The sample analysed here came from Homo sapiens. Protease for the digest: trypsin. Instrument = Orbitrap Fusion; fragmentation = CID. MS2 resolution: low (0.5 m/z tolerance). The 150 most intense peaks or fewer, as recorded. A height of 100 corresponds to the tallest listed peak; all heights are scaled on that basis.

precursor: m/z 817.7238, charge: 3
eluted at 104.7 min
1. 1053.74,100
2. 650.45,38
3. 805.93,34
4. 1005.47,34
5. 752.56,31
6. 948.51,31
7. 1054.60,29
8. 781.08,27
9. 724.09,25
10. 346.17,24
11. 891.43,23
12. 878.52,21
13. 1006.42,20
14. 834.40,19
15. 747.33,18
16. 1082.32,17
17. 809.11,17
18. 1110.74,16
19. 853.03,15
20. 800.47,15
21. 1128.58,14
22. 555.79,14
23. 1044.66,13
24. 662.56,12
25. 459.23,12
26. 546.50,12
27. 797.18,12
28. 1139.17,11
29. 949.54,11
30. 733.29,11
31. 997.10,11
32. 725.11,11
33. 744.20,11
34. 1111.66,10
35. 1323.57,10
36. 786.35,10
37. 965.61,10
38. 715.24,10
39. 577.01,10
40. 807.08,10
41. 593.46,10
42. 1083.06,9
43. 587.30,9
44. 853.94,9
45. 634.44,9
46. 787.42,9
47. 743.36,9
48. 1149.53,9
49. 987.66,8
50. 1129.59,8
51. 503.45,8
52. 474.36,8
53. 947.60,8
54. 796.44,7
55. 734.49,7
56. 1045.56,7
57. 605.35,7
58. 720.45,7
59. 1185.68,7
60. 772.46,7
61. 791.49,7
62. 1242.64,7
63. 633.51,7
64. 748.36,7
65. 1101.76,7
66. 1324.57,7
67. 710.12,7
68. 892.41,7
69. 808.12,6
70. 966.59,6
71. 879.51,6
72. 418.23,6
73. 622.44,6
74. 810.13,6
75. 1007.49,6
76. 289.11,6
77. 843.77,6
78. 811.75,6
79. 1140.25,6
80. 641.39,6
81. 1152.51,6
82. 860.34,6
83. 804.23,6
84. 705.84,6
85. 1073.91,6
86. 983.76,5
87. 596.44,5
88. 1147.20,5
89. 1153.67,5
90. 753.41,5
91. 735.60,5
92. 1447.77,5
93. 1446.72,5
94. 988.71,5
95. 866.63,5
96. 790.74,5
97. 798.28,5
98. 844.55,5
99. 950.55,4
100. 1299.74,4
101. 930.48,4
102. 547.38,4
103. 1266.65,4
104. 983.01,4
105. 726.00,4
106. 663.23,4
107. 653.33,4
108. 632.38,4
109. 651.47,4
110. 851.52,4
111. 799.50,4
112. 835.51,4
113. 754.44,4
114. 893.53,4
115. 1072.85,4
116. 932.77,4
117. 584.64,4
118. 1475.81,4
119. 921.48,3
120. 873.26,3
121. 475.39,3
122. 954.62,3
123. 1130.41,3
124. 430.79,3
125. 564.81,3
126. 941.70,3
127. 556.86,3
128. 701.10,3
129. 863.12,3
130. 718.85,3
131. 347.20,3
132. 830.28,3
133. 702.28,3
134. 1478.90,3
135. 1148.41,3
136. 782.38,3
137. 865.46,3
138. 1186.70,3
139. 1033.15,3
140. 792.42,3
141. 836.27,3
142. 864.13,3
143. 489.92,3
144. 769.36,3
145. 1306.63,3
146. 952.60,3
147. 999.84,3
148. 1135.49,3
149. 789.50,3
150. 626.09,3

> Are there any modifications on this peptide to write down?
Yes, it carries a TMTpro tag on the N-terminus and carbamidomethylation on C17.

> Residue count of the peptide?
It contains 23 residues.

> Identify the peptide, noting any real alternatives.
(tmtpro)-LQSSSASYGGGFGGGSC(cam)QLGGGR, firm

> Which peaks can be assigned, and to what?
| m/z | ion |
|---|---|
| 289.11 | y3 |
| 346.17 | y4 |
| 459.23 | y5 |
| 546.50 | b2 |
| 547.38 | b2 isotope |
| 577.01 | y12++ |
| 587.30 | y6 |
| 593.46 | b9++ |
| 650.45 | b11++ |
| 662.56 | y15++ |
| 720.45 | b4 |
| 724.09 | b12++ |
| 747.33 | y7 |
| 748.36 | y7 isotope |
| 752.56 | b13++ |
| 781.08 | b14++ |
| 789.50 | b5-H2O |
| 800.47 | b15-H2O++ |
| 834.40 | y8 |
| 835.51 | y8 isotope |
| 853.03 | b16++ |
| 878.52 | b6 |
| 879.51 | b6 isotope |
| 891.43 | y9 |
| 892.41 | y9 isotope |
| 948.51 | y10 |
| 949.54 | y10 isotope |
| 965.61 | b7 |
| 966.59 | b7 isotope |
| 997.10 | b18++ |
| 1005.47 | y11 |
| 1006.42 | y11 isotope |
| 1044.66 | b19-H2O++ |
| 1053.74 | b19++ |
| 1082.32 | b20++ |
| 1110.74 | b21++ |
| 1128.58 | b8 |
| 1129.59 | b8 isotope |
| 1139.17 | b22++ |
| 1152.51 | y12 |
| 1153.67 | y12 isotope |
| 1185.68 | b9 |
| 1186.70 | b9 isotope |
| 1242.64 | b10 |
| 1266.65 | y14 |
| 1299.74 | b11 |
| 1323.57 | y15 |
| 1324.57 | y15 isotope |
| 1446.72 | b12 |
| 1447.77 | b12 isotope |

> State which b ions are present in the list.
b2, b4, b6, b7, b8, b9, b10, b11, b12, b13, b14, b16, b18, b19, b20, b21 and b22.

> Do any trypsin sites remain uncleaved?
None were missed.

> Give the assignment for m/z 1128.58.
The ion observed at m/z 1128.58 is b8. It represents the first 8 residues (LQSSSASY), charge 1+.